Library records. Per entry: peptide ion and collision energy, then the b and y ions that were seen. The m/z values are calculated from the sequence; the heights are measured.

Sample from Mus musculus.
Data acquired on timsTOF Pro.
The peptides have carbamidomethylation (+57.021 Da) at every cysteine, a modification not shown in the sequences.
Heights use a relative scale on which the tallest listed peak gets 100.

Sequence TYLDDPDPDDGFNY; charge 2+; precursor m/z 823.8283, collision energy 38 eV
296.124 62 y(2)
378.202 90 b(3)
443.193 62 y(3)
493.229 42 b(4)
608.256 90 b(5)
615.241 39 y(5)
730.268 74 y(6)
820.336 100 b(7)
827.321 46 y(7)
917.389 9 b(8)
942.348 64 y(8)
1032.416 29 b(9)
1039.400 61 y(9)

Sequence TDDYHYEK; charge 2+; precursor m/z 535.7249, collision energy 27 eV
332.109 81 b(3)
439.219 50 y(3)
576.278 48 y(4)
632.231 57 b(5)
739.341 92 y(5)
795.294 45 b(6)
854.368 95 y(6)
924.337 25 b(7)
969.395 100 y(7)

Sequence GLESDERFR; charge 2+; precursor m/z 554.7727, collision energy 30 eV
322.187 43 y(2)
478.288 51 y(3)
502.214 100 b(5)
607.331 62 y(4)
631.257 29 b(6)
722.358 41 y(5)
787.358 84 b(7)
809.390 75 y(6)
934.427 67 b(8)
938.433 80 y(7)
1051.517 88 y(8)

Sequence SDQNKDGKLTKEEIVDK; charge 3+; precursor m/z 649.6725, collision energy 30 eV
331.125 53 b(3)
361.208 32 y(3)
445.168 28 b(4)
481.264 88 y(8)^2
573.263 52 b(5)
603.335 49 y(5)
630.364 37 y(11)^2
687.877 100 y(12)^2
688.290 35 b(6)
732.377 25 y(6)
808.946 62 y(14)^2
843.439 16 b(15)^2
860.472 31 y(7)
872.976 65 y(15)^2
873.406 20 b(8)
900.952 38 b(16)^2
961.520 35 y(8)
1087.538 51 b(10)

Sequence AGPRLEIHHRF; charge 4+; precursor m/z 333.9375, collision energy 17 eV
355.198 67 y(5)^2
459.246 100 y(3)
495.304 54 b(5)
554.312 58 y(8)^2
596.305 64 y(4)
709.389 45 y(5)
737.430 48 b(7)
838.432 69 y(6)

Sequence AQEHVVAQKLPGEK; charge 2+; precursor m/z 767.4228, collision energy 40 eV
430.230 59 y(4)
565.273 70 b(5)
664.341 66 b(6)
799.467 67 y(7)
863.437 100 b(8)
969.573 97 y(9)
1104.616 53 b(10)